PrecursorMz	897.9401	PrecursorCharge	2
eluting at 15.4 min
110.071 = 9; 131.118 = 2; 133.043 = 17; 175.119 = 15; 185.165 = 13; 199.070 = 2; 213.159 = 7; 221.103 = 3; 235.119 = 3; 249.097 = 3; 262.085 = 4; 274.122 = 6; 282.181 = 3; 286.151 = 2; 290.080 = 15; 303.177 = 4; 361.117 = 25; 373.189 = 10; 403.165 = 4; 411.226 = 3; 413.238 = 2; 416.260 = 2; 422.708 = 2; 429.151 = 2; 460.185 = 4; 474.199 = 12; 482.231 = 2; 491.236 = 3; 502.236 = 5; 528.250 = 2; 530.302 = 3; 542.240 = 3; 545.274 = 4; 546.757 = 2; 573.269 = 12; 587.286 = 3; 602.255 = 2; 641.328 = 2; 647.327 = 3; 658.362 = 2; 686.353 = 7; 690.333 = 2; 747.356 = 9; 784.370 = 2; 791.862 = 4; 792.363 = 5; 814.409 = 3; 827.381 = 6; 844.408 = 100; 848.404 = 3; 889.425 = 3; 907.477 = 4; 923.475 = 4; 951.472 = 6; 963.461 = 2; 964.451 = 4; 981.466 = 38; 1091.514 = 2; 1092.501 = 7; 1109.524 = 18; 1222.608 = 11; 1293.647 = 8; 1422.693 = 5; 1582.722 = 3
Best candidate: VLC(cam)EALQHPGC(cam)NIQR
Estimated confidence: 0.99
Modifications: carbamidomethylation on C3 and carbamidomethylation on C11; Elemental formula: C74H123N25O23S2; Theoretical neutral mass: 1793.8665 Da; Mass error: -0.5 ppm; Explained intensity: 90%; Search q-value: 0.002; Protein's organism: Mus musculus; Neutral mass: 1793.866 Da; Residues whose order the peaks leave open: none
Fragment matches:
- 175.119: y1+
- 303.177: y2+
- 416.260: y3+
- 530.302: y4+
- 690.333: y5+
- 747.356: y6+
- 844.408: y7+
- 422.708: y7++
- 981.466: y8+
- 491.236: y8++
- 1109.524: y9+
- 1222.608: y10+
- 1293.647: y11+
- 647.327: y11++
- 1422.693: y12+
- 1582.722: y13+
- 791.862: y13++
- 848.404: y14++
- 213.159: b2+
- 373.189: b3+
- 502.236: b4+
- 573.269: b5+
- 686.353: b6+
- 814.409: b7+
- 951.472: b8+
- 286.151: y2-NH3+
- 827.381: y7-NH3+
- 1092.501: y9-NH3+
- 546.757: y9-NH3++
- 185.165: a2+
- 545.274: a5+
- 658.362: a6+
- 923.475: a8+
- 889.425: p-NH3++
- 235.119: HP internal
- 262.085: C(cam)E-CO internal
- 274.122: LC(cam) internal
- 290.080: C(cam)E internal
- 361.117: C(cam)EA internal
- 403.165: LC(cam)E internal
- 429.151: PGC(cam)N internal
- 474.199: LC(cam)EA internal
- 542.240: PGC(cam)NI internal
- 110.071: Imm-H
- 133.043: Imm-C(cam)
- 792.363: y13++ 13C

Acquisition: Origin (species): Mus musculus. Proteolytic enzyme: trypsin. Instrument: Q Exactive HF (fragmentation by HCD).